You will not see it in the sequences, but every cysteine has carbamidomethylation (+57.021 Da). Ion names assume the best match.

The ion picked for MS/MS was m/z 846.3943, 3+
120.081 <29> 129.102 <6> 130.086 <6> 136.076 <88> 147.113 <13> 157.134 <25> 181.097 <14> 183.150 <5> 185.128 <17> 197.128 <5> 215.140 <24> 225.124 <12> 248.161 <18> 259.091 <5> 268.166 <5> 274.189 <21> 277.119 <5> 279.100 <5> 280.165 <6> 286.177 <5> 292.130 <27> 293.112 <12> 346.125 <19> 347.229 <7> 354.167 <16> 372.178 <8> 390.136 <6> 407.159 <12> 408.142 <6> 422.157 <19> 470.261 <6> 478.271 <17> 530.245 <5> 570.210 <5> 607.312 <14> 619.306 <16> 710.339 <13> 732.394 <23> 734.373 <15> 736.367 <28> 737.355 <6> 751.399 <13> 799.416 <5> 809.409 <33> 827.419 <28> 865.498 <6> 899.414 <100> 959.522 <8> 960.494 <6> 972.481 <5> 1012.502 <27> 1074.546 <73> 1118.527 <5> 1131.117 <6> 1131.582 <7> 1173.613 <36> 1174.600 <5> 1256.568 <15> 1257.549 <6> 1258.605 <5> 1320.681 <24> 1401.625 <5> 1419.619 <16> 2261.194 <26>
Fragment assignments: y1 +K = 147.11, y2 +T = 248.16, y3 +V = 347.23, y4 +M = 478.27, y5 +E = 607.31, y6 +E = 736.37, y7 +Y = 899.41, y8 +I = 1012.50, y10 +DE = 1256.57, y11 +Y = 1419.62, b2 +AL = 185.13, b3 +T = 286.18, b5 +ED = 530.25, b8 +PTV = 827.42, b10 +YQ = 1118.53, y1-H2O = 129.10, y1-NH3 = 130.09, y11-H2O = 1401.63, b3-H2O = 268.17, b7-H2O = 710.34, b8-H2O = 809.41, b9-H2O = 972.48, a2 = 157.13, a8 = 799.42, int LT-H2O = 197.13, int LT = 215.14, int EE = 259.09, int YD = 279.10, int YQ = 292.13, int YE = 293.11, int TED = 346.13, int EEM = 390.14, int QYD = 407.16, int YDE = 408.14, int YEE = 422.16, Y immonium = 136.08
Proposed peptide: ALTEDPTVYQYDEIYEEMVTK, probability 99%
Share of listed intensity explained: 61%
Backbone bonds with an ion: 14 of 20
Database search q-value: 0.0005
Order taken from the database: A1-L2, E4-D5, P6-V8, Y9-Q10, D12-E13

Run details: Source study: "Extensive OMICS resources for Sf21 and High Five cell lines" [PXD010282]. The study covers Spodoptera frugiperda and Trichoplusia ni. Experimental condition: strain: High Five; material: cells; extract: tryptic peptides, high pH reversed-phase prefractionated; method: MaxQuant Andromeda peak list, HCD FTMS. Protease for the digest: trypsin. Multiply charged fragments may be listed at their singly charged m/z, since the data were charge-deconvoluted.